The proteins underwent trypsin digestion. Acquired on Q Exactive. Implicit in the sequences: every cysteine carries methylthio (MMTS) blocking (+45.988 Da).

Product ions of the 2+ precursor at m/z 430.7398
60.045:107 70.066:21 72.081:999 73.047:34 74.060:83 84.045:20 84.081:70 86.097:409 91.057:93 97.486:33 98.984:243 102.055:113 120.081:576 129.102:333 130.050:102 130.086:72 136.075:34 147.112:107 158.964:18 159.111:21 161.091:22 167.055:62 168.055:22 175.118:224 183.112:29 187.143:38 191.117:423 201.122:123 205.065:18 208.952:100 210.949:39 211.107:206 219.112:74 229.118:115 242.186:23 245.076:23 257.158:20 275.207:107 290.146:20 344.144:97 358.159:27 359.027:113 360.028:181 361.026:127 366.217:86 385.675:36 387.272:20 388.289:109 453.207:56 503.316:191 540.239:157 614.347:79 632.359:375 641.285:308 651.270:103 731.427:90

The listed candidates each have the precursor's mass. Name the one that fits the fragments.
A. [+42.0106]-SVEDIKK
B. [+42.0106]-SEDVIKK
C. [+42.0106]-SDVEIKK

[+42.0106]-SVEDIKK, choice A. Per candidate, the matched b and y ions number 10 for A, 6 for B and 8 for C.

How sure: 85%
Other contenders: [+42.0106]-SVEDLKK (prob. 15%)
What each peak is (top candidate):
72.081	Imm-V
86.097	Imm-L/I
632.359	y5
129.102	y1-H2O
211.107	b2-H2O
503.316	y4
201.122	a2
229.118	b2
102.055	a1
388.289	y3
275.207	y2
60.045	Imm-S
147.112	y1
130.050	b1
344.144	VED internal
731.427	y6
366.217	y6²⁺
614.347	y5-H2O
130.086	y1-NH3
84.081	Imm-K-NH3
358.159	b3
245.076	ED internal
242.186	IK internal
84.045	Imm-E-H2O